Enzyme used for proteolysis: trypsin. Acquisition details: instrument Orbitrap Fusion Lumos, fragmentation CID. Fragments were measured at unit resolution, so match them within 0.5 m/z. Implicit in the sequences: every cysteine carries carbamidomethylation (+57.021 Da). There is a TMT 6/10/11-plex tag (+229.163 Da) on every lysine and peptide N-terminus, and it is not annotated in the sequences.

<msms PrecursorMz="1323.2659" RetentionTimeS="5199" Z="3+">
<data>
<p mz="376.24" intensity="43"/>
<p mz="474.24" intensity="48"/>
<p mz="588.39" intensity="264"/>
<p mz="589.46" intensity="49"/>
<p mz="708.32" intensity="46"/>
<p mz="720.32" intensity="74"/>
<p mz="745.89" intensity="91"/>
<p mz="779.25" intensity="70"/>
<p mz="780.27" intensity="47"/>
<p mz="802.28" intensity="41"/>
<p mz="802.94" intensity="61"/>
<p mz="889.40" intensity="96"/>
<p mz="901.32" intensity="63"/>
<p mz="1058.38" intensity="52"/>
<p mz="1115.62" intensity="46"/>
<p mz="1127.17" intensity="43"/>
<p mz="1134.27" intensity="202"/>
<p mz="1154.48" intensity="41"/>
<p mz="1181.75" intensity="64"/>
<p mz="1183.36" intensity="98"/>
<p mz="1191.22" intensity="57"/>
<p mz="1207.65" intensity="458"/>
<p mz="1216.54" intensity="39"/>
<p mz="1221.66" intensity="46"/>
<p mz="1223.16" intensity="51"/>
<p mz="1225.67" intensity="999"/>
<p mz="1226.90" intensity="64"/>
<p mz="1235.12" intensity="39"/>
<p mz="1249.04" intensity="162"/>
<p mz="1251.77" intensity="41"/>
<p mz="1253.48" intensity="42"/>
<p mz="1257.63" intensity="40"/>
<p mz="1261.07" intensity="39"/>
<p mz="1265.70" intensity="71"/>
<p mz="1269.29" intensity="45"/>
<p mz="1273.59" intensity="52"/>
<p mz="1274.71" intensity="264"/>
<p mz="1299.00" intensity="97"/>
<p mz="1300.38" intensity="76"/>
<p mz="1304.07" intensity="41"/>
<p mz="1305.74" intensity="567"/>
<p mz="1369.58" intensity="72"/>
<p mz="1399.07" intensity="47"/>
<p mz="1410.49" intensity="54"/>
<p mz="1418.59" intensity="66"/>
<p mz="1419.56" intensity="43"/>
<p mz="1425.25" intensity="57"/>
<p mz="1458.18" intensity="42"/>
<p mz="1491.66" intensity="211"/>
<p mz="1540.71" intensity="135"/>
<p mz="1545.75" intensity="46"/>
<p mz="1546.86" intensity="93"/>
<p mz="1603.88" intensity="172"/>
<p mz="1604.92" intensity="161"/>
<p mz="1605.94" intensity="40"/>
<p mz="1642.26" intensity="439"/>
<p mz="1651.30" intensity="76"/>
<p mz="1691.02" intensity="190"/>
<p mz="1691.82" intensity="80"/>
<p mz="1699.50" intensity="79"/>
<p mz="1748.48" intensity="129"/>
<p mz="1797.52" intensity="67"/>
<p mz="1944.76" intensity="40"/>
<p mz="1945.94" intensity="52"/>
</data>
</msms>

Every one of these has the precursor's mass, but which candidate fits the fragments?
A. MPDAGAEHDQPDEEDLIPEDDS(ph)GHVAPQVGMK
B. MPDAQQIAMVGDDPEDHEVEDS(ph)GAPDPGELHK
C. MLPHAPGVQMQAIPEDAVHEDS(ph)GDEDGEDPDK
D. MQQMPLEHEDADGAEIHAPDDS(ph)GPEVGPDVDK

Candidate C. Matching b and y ions: 6 for A, 3 for B, 22 for C and 3 for D.

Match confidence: high
What each peak is: 376.24 is y1 | 588.39 is y3 | 589.46 is y3 M+1 | 708.32 is b4 | 889.40 is y6 | 1115.62 is y8-H2O | 1134.27 is y19-H3PO4++ or y18++ | 1183.36 is y19++ | 1249.04 is b21++ | 1274.71 is b10-NH3 | 1305.74 is y10 | 1369.58 is b24-H3PO4++ | 1491.66 is b26-H3PO4++ | 1546.86 is y26++ | 1603.88 is b13 | 1604.92 is b13 M+1